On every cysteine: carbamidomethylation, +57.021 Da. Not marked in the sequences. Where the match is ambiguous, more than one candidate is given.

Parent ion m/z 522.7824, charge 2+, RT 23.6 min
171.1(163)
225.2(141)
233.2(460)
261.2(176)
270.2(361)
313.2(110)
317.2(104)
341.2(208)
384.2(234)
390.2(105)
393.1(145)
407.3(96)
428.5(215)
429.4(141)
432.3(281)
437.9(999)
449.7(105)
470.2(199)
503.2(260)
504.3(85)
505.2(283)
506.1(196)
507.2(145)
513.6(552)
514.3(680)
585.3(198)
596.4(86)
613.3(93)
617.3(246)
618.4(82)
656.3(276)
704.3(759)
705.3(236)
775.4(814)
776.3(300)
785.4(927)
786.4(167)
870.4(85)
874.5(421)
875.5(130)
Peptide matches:
1. VAVASNADAAR [99%]
Calculated monoisotopic mass: 1043.5360 Da | Error: +13.7 ppm | Bonds covered: 8 of 10 | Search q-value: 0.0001 | Measured neutral mass: 1043.550 Da
Ions assigned:
m/z 317.2: y3
m/z 432.3: y4
m/z 503.2: y5
m/z 617.3: y6
m/z 704.3: y7
m/z 775.4: y8
m/z 874.5: y9
m/z 437.9: y9++
m/z 171.1: b2
m/z 270.2: b3
m/z 341.2: b4
m/z 613.3: b7
m/z 870.4: b10
m/z 596.4: b7-NH3
m/z 313.2: a4
m/z 513.6: precursor-H2O++
m/z 504.3: y5 isotope
m/z 618.4: y6 isotope
m/z 705.3: y7 isotope
m/z 776.3: y8 isotope
m/z 875.5: y9 isotope

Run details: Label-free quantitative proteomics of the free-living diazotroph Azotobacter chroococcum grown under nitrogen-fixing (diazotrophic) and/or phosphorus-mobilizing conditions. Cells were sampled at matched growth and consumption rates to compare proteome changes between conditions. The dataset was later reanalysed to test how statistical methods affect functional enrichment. Recorded for this sample: organism: Azotobacter chroococcum; strain: NCIMB 8003; material: cells. The peptides result from digestion with trypsin. Measured on Orbitrap Fusion (CID). Fragment m/z values are accurate only to about 0.5.